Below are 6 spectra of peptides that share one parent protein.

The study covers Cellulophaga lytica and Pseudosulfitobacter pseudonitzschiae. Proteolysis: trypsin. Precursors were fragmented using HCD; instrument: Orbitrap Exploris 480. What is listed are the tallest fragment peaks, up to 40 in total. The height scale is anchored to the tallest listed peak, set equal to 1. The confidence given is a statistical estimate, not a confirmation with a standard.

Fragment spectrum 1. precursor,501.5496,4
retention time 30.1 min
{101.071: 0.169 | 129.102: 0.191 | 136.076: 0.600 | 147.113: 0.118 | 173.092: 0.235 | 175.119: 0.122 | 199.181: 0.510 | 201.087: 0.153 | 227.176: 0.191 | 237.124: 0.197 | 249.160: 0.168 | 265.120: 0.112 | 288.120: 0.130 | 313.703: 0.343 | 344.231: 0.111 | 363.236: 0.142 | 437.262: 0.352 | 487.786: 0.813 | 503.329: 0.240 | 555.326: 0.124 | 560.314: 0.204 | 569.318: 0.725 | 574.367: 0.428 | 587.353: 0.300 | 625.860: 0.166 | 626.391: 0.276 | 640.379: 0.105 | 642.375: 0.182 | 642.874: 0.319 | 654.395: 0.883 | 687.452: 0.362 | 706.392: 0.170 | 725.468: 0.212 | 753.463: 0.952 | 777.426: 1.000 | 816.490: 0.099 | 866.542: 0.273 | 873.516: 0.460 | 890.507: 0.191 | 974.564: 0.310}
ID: LIRDGVVIYTGELASLKR
Probability correct: 0.99
Peak identities:
136.076  imm(Y)
175.119  y_1
199.181  a_2
227.176  b_2
237.124  int YT-CO
265.120  int YT
288.120  int TGE
344.231  y_6++
437.262  y_8++
487.786  y_9++
503.329  y_4
555.326  b_5
560.314  y_10-H2O++
569.318  y_10++
574.367  y_5
625.860  y_11++
654.395  b_6
687.452  y_6
725.468  a_7
753.463  b_7
816.490  y_7
866.542  b_8
873.516  y_8
974.564  y_9

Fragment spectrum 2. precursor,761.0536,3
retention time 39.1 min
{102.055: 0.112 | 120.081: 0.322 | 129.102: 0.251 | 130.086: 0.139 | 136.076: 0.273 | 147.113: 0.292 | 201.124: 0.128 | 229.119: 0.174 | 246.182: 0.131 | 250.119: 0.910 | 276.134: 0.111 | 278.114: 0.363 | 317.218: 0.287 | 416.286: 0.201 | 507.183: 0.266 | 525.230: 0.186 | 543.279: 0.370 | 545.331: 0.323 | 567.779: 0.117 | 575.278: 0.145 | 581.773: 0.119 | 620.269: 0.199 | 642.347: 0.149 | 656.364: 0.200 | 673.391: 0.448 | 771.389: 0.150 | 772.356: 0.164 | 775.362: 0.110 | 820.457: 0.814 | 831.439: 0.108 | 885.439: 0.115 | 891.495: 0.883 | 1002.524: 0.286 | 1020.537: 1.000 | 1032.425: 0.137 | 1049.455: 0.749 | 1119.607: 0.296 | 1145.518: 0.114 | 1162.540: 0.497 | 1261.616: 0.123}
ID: NYNDIKEGDIVEAFQEVAVK
Probability correct: 0.99
Peak identities:
102.055  imm(E)
120.081  imm(F)
129.102  y_1-H2O
130.086  y_1-NH3
136.076  imm(Y)
147.113  y_1
201.124  int DI-CO
229.119  int DI
246.182  y_2
250.119  a_2
276.134  int FQ
278.114  b_2
317.218  y_3
416.286  y_4
507.183  b_4
525.230  b_9++
545.331  y_5
581.773  b_10++
620.269  b_5
656.364  y_6-NH3
673.391  y_6
820.457  y_7
831.439  y_15++
891.495  y_8
1002.524  y_18++
1020.537  y_9
1032.425  b_9-NH3
1049.455  b_9
1119.607  y_10
1145.518  b_10-NH3
1162.540  b_10
1261.616  b_11

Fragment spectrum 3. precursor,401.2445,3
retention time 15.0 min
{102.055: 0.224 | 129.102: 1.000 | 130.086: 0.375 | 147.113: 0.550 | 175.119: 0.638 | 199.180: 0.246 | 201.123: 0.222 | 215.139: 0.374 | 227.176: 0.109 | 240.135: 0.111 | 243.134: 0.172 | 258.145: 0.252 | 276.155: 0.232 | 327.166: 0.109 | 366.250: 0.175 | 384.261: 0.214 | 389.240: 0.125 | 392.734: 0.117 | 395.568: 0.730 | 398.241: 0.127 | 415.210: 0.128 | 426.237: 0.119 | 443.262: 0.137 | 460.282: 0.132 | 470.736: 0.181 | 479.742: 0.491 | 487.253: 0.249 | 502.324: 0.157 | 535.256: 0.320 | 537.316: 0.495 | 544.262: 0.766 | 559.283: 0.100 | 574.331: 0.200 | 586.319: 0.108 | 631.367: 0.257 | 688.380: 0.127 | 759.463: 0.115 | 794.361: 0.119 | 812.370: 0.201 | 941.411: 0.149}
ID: KGTGVKELLEK
Probability correct: 0.99
Peak identities:
102.055  imm(E)
129.102  y_1-H2O
130.086  y_1-NH3
147.113  y_1
258.145  y_2-H2O
276.155  y_2
327.166  b_4-NH3
389.240  y_3
395.568  prec-NH3+++
398.241  b_8-H2O++
426.237  b_5-NH3
443.262  b_5
502.324  y_4
537.316  y_10++
631.367  y_5
759.463  y_6

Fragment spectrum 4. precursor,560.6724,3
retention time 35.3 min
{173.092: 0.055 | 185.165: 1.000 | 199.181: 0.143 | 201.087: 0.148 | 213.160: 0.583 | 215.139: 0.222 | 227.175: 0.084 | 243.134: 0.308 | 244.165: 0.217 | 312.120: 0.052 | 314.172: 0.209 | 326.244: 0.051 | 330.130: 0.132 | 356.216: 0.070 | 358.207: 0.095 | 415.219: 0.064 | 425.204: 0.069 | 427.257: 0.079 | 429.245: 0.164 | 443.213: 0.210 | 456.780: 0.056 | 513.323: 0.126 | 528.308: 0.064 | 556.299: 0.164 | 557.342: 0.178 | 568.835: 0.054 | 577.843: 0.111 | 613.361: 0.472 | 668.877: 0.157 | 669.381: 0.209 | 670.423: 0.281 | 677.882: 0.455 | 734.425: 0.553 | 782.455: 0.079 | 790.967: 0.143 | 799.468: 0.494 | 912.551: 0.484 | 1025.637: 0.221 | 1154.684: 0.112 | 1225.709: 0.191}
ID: VLLEAELLELKANPK
Probability correct: 0.99
Peak identities:
173.092  int EA-CO
185.165  a_2
199.181  int LL-CO
201.087  int EA
213.160  b_2
215.139  int LE-CO
227.175  int LL
243.134  int LE
244.165  y_2
312.120  int EAE-H2O
314.172  int LEA
326.244  b_3
330.130  int EAE
356.216  int LLE
358.207  y_3
427.257  int LLEA
429.245  y_4
443.213  int LEAE
456.780  y_8++
513.323  y_9++
557.342  y_5
568.835  y_10-H2O++
577.843  y_10++
613.361  y_11++
668.877  y_12-H2O++
669.381  y_12-H2O++ 13C
670.423  y_6
677.882  y_12++
734.425  y_13++
790.967  y_14++
799.468  y_7
912.551  y_8
1025.637  y_9
1154.684  y_10
1225.709  y_11

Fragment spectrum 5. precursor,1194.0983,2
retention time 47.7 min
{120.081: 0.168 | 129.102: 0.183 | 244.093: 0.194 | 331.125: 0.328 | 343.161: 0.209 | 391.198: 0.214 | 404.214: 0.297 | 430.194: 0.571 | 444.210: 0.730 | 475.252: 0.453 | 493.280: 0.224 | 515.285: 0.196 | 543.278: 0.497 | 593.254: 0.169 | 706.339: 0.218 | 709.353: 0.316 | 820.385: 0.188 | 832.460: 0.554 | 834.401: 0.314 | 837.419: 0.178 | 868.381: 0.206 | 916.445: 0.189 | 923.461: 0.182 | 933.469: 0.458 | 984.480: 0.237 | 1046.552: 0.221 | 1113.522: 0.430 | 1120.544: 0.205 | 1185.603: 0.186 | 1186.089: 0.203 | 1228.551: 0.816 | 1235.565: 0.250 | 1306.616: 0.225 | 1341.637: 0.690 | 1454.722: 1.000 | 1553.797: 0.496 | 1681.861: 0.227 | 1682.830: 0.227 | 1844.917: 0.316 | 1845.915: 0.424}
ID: ISNEVYQVLLDEFQTDMSKK
Probability correct: 0.99
Peak identities:
120.081  imm(F)
129.102  y_1-H2O
244.093  int NE
331.125  int SNE
343.161  int NEV
391.198  int VYQ
430.194  int SNEV
444.210  b_4
493.280  y_4
515.285  a_5
543.278  b_5
706.339  b_6
709.353  y_6
820.385  y_7-NH3
834.401  b_7
837.419  y_7
916.445  b_8-NH3
933.469  b_8
984.480  y_8
1046.552  b_9
1113.522  y_9
1228.551  y_10
1341.637  y_11
1454.722  y_12
1553.797  y_13
1681.861  y_14
1844.917  y_15
1845.915  y_15 13C

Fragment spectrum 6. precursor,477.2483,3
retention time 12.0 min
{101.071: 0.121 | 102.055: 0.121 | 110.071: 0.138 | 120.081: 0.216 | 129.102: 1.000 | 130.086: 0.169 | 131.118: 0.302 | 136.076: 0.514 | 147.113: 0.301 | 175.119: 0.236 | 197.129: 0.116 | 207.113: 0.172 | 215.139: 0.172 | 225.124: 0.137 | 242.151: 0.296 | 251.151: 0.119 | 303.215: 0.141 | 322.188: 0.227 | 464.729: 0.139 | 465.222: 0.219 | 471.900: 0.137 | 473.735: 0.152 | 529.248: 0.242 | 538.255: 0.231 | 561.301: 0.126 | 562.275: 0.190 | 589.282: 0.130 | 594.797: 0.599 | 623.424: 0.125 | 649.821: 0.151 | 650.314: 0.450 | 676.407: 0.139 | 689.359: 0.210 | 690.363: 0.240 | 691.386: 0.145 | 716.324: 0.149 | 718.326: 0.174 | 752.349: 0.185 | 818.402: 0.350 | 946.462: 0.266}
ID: LQLEQEQEEKR
Probability correct: 0.99
Peak identities:
101.071  imm(Q)
102.055  imm(E)
175.119  y_1
225.124  b_2-NH3
242.151  b_2
303.215  y_2
464.729  y_7-H2O++
465.222  y_7-NH3++
473.735  y_7++
529.248  y_8-H2O++
538.255  y_8++
561.301  y_4
594.797  y_9++
649.821  y_10-H2O++
650.314  y_10-NH3++
689.359  y_5
818.402  y_6
946.462  y_7

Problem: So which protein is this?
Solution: Translation initiation factor IF-2 (infB, F0RCH9, Cellulophaga lytica).

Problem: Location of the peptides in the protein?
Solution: ISNEVYQVLLDEFQTDMSKK (42-61), LQLEQEQEEKR (80-90), KGTGVKELLEK (594-604), VLLEAELLELKANPK (605-619), LIRDGVVIYTGELASLKR (887-904), NYNDIKEGDIVEAFQEVAVK (924-943).

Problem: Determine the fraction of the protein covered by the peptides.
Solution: 95 of 947 residues (10%).